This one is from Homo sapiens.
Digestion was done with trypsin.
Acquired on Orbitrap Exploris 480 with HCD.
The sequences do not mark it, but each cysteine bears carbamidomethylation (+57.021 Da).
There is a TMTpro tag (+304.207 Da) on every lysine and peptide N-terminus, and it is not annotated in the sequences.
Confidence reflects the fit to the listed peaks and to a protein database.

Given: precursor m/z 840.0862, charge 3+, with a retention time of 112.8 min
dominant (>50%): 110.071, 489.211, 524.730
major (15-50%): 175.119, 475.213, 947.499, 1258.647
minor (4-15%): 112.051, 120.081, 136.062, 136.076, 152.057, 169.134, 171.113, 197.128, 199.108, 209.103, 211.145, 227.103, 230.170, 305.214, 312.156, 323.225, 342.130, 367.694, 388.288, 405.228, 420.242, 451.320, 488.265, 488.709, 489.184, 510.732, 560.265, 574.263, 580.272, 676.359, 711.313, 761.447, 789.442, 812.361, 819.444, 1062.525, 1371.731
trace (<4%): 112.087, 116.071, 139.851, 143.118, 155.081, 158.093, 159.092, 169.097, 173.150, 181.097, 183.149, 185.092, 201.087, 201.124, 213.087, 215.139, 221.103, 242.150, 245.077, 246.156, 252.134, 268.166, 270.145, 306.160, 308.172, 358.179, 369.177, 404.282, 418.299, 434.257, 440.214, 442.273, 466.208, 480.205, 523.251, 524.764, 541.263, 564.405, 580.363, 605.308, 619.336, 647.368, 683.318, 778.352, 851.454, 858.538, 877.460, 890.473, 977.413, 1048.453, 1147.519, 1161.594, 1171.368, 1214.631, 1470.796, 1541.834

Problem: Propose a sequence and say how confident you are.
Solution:
- DCMEHAVLPVDGATLAEVMR (99%)

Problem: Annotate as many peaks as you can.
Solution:
mz,ion
110.071,immonium H
112.087,immonium R-NH3
143.118,int AV-CO
158.093,y1-NH3
169.134,int PV-CO
171.113,int AV
175.119,y1
183.149,int LP-CO
197.128,int PV
201.087,int AE
209.103,int HA
211.145,int LP
215.139,int TL
305.214,whole tag
306.160,y2
308.172,int HAV
312.156,int PVD
369.177,int PVDG
405.228,y3
420.242,b1
440.214,int PVDGA
480.205,b5-H2O²⁺
489.211,b5²⁺
523.251,y10-NH3²⁺
524.730,b6²⁺
541.263,int PVDGAT
574.263,b7²⁺
580.272,b2
605.308,y5
683.318,a3
711.313,b3
819.444,y7
890.473,y8
947.499,y9
977.413,b5
1048.453,b6
1062.525,y10
1147.519,b7
1161.594,y11
1258.647,y12
1371.731,y13
1470.796,y14
1541.834,y15